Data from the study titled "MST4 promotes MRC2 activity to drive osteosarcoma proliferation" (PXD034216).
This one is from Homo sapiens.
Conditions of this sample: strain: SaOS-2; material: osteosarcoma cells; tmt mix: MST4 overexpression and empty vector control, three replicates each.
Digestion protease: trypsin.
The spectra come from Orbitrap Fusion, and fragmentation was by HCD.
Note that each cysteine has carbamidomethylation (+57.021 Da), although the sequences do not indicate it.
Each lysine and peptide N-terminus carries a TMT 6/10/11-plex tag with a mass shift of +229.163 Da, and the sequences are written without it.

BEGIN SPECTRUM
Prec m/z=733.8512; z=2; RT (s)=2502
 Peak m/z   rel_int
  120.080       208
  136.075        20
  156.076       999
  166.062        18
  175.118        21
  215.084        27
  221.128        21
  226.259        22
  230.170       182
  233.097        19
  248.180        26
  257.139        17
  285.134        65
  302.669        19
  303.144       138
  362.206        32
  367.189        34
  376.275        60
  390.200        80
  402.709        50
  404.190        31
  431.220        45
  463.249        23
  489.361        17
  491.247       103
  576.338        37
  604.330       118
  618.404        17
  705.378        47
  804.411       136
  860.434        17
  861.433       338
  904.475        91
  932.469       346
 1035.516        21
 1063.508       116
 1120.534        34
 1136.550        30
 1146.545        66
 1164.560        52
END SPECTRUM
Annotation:
mz,ion
156.076,y1
303.144,y2
404.190,y3
390.200,b1
491.247,b2
604.330,b3
804.411,b5
861.433,b6
932.469,b7
1063.508,b8
1164.560,b9
285.134,y2-H2O
1146.545,b9-H2O
362.206,a1
463.249,a2
576.338,a3
904.475,a7
1035.516,a8
215.084,int MT-H2O
233.097,int MT
120.080,imm(F)
230.170,tag ion
Ranking:
#1 CTLEAGAMTFH (0.99)
Calculated monoisotopic mass: 1465.6897 Da
Intensity explained: 86%
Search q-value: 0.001
Protein: Vesicle-trafficking protein SEC22b (SEC22B, O75396)
Location: 52-62
Cleavage: one end was not made by the enzyme
Residues the ladder does not order: E4-A5